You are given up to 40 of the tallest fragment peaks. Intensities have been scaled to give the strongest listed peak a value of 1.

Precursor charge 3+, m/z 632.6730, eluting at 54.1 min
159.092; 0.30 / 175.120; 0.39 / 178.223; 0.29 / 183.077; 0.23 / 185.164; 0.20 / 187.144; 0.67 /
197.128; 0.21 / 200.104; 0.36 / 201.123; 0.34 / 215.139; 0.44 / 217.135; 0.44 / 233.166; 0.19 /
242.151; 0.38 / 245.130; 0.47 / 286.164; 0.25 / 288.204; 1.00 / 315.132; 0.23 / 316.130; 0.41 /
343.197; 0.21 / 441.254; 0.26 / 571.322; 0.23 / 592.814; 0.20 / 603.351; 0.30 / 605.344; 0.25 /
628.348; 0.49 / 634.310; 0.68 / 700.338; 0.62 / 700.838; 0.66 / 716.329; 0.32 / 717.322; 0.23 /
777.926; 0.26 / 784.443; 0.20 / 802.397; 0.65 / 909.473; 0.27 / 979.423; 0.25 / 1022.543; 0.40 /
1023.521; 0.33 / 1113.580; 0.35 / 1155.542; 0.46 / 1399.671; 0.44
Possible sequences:
* TIQPPFVPTLC(+71.04)GPADLR [90%]
PTMs: propionamide on C11
Calculated mass: 1894.9975 Da
Protein: Serine/threonine-protein kinase N3 (PKN3, Q6P5Z2)
Species: Homo sapiens
Measured neutral mass: 1894.997 Da
Stretches of unproven order: T1-I2, P4-V7, P8-L10, P13-D15
Peaks accounted for:
y1: 175.12
y2: 288.20
y5: 571.32
y5²⁺: 286.16
y6: 628.35
y7: 802.40
y10: 1113.58
b2: 215.14
b3: 343.20
b2-H2O: 197.13
a2: 187.14
int(PPFV): 441.25

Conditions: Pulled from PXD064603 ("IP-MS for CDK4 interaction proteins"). Sample species: Homo sapiens. Conditions of this sample: strain: HEK-293T; material: cells; genotype: Flag-CDK4 overexpression; treatment: anti-Flag immunoprecipitation; time: 48 h after transfection; extract: Flag M2-agarose pull-down, SDS-PAGE. The protein sample was treated with trypsin for digestion. How were the spectra acquired? On Orbitrap Fusion Lumos, using HCD.